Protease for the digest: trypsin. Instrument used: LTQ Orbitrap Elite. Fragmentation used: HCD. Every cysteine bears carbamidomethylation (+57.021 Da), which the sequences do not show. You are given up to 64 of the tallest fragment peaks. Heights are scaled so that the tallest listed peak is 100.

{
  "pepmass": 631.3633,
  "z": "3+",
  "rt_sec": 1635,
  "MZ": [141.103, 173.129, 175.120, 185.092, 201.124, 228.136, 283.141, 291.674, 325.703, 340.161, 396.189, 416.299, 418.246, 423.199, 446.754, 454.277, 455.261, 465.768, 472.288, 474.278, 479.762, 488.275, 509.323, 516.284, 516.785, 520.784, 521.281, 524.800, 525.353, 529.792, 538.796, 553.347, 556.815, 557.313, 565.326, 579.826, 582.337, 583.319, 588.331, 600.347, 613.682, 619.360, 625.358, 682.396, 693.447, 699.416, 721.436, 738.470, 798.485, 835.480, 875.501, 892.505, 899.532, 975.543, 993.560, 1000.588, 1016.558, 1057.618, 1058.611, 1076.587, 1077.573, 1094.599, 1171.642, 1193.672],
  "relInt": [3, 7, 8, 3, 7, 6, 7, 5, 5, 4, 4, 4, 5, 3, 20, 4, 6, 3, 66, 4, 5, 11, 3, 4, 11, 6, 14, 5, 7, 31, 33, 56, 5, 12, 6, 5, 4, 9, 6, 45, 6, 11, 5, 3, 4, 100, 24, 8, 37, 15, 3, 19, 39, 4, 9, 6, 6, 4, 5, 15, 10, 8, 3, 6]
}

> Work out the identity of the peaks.
internal VT-CO 173.129 | y1 175.120 | internal PS 185.092 | internal VT 201.124 | y4-NH3(2+) 228.136 | internal PAN 283.141 | y5-H2O(2+) 291.674 | b6(2+) 325.703 | internal PANG 340.161 | b8(2+) 418.246 | b9(2+) 446.754 | b4 454.277 | y4-NH3 455.261 | y4 472.288 | b10-H2O(2+) 488.275 | a5 525.353 | b11-H2O(2+) 538.796 | b5 553.347 | y5-H2O 582.337 | y5-NH3 583.319 | b12-H2O(2+) 588.331 | y5 600.347 | parent-H2O(3+) 625.358 | y6-NH3 682.396 | a7 693.447 | y6 699.416 | b7 721.436 | y7 798.485 | b8 835.480 | b9 892.505 | y8 899.532 | b10-H2O 975.543 | b10 993.560 | y9 1000.588 | b11-H2O 1076.587 | b11-NH3 1077.573 | b11 1094.599 | y11 1171.642 | b12 1193.672

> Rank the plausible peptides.
RPVTVPANGTTVVQPSLR (prob. 0.99)

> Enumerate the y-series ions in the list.
y1, y4, y5, y6, y7, y8, y9 and y11.

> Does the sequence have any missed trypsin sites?
None.

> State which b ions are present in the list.
b4, b5, b6, b7, b8, b9, b10, b11 and b12.

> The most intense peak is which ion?
m/z 699.416 is due to y6, that is, the last 6 residues (VQPSLR), charge 1+.